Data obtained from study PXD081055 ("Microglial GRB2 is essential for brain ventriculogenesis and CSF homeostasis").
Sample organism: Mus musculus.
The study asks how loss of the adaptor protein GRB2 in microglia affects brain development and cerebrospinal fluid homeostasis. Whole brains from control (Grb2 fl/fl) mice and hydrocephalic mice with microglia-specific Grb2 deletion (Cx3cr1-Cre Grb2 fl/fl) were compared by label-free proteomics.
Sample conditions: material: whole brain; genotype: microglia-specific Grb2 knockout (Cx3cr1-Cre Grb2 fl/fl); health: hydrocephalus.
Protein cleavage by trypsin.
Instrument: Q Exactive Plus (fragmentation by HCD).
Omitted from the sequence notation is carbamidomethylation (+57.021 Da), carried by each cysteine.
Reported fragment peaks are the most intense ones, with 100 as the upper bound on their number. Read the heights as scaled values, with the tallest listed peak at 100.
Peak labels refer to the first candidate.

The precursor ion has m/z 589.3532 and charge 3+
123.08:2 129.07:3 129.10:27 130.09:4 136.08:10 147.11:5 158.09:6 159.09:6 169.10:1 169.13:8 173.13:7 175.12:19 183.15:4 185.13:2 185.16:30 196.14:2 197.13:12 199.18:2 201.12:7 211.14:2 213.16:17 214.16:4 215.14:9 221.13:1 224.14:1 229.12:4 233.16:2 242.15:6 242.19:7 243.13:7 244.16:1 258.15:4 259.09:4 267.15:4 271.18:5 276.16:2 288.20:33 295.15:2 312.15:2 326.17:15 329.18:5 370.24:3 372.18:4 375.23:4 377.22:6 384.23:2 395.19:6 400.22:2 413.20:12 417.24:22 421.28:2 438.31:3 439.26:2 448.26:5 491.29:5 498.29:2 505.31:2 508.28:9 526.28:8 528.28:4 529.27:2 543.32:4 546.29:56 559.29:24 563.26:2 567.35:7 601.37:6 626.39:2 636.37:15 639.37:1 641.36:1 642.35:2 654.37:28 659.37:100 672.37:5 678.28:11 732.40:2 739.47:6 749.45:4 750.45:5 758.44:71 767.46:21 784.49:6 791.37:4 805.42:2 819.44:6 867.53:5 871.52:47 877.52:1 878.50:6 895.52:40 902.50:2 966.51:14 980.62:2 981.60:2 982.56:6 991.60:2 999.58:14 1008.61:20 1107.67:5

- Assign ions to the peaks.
  175.12 [y1 +R]; 288.20 [y2 +L]; 417.24 [y3 +E]; 546.29 [y4 +E]; 659.37 [y5 +L]; 758.44 [y6 +V]; 871.52 [y7 +I]; 999.58 [y8 +Q]; 242.19 [b2 +KL]; 438.31 [b4 +PV]; 567.35 [b5 +E]; 767.46 [b7 +SI]; 384.23 [b7(2+)]; 895.52 [b8 +Q]; 448.26 [b8(2+)]; 1008.61 [b9 +I]; 1107.67 [b10 +V]; 158.09 [y1-NH3]; 271.18 [y2-NH3]; 400.22 [y3-NH3]; 528.28 [y4-H2O]; 641.36 [y5-H2O]; 642.35 [y5-NH3]; 982.56 [y8-NH3]; 491.29 [y8-H2O(2+)]; 421.28 [b4-NH3]; 211.14 [b4-NH3(2+)]; 636.37 [b6-H2O]; 749.45 [b7-H2O]; 375.23 [b7-H2O(2+)]; 877.52 [b8-H2O]; 878.50 [b8-NH3]; 439.26 [b8-H2O(2+)]; 739.47 [a7]; 867.53 [a8]; 169.13 [internal PV-CO]; 173.13 [internal SI-CO]; 185.16 [internal IV-CO]; 197.13 [internal PV]; 201.12 [internal SI]; 213.16 [internal IV]; 214.16 [internal IQ-CO]; 215.14 [internal LE-CO]; 229.12 [internal VE]; 242.15 [internal IQ]; 243.13 [internal LE]; 259.09 [internal EE]; 326.17 [internal PVE]; 329.18 [internal SIQ]; 372.18 [internal LEE]; 413.20 [internal PVES]; 526.28 [internal PVESI]

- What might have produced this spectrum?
  1. KLPVESIQIVLEELR 99%